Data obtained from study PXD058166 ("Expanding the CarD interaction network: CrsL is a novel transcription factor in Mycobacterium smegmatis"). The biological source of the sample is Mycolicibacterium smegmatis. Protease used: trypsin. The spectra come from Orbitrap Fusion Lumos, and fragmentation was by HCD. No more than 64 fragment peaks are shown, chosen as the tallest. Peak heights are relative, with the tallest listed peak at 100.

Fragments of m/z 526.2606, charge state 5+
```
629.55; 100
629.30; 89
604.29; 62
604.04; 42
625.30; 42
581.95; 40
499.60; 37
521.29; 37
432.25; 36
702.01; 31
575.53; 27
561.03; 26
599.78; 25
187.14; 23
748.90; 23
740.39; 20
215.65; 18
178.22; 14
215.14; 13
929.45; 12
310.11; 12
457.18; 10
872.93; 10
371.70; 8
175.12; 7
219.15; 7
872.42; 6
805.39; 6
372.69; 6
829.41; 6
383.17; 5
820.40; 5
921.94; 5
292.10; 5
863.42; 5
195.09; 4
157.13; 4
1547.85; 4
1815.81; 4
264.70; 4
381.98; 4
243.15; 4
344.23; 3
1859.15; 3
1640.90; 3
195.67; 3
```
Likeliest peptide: LTDGHFVNSC(cam)SDALNRPTPDRVR (90%)
Modifications: carbamidomethylation on C10
Elemental formula: C109H175N37O37S
Calculated monoisotopic mass: 2626.2670 Da
Share of listed intensity explained: 36%
Cleavages seen: 8 of 22
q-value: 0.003
Observed mass: 2626.267 Da
Peak identities:
ion	m/z
y1	175.12
a2	187.14
b2	215.14
y3(2+)	215.65
internal DGH	310.11
y11(3+)	432.25
internal DGHF	457.18
y13(3+)	499.60
y15(3+)	581.95
y18(3+)	702.01
y13-NH3(2+)	740.39
y13(2+)	748.90
y14-NH3(2+)	820.40
y15-H2O(2+)	863.42
y15(2+)	872.42
y15(2+)+i	872.93
y16(2+)	929.45